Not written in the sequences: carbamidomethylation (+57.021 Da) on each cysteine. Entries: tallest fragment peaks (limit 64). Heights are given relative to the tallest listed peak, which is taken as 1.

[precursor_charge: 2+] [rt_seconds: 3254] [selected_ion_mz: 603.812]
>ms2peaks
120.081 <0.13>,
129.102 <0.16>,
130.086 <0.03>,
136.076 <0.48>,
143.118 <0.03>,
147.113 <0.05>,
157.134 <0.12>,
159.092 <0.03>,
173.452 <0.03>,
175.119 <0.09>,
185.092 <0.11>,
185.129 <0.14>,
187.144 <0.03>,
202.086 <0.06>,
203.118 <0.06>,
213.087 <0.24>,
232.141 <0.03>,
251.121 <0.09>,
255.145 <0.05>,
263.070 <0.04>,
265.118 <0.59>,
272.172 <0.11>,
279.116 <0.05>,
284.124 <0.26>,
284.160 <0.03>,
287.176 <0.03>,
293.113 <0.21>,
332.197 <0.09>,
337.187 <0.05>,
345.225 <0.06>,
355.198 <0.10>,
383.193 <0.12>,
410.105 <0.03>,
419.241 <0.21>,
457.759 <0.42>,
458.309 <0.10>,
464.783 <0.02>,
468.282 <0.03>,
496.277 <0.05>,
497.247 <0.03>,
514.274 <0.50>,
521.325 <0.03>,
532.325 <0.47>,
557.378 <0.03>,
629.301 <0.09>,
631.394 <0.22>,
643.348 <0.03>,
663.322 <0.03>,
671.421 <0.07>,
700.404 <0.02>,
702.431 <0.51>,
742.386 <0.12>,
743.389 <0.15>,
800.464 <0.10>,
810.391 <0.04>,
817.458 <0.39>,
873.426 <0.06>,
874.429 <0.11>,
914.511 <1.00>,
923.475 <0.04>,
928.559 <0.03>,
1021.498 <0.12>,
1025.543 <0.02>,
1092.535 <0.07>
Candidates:
  YEPDAVLFPR (confidence 0.99)
Molecular formula: C57H83N13O16
Calculated mass: 1205.6081 Da
Share of listed intensity explained: 65%
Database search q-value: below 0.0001
Observed mass: 1205.609 Da
Stretches of unproven order: Y1-E2
Fragment annotation: 120.081 imm F, 136.076 imm Y, 175.119 y1, 185.092 PD-CO internal, 213.087 PD internal, 255.145 y2-NH3, 265.118 a2, 272.172 y2, 284.124 PDA internal, 293.113 b2, 383.193 PDAV internal, 419.241 y3, 457.759 y8++, 496.277 PDAVL internal, 532.325 y4, 631.394 y5, 643.348 PDAVLF internal, 702.431 y6, 817.458 y7, 914.511 y8, 1025.543 y9-H2O

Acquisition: Species in the dataset: Sulfurospirillum multivorans and Sulfurospirillum cavolei NBRC 109482. Conditions of this sample: material: cells; extract: crude extract, short SDS gel cleanup. Enzyme: trypsin. MS2 spectra: HCD, acquired on Orbitrap Fusion.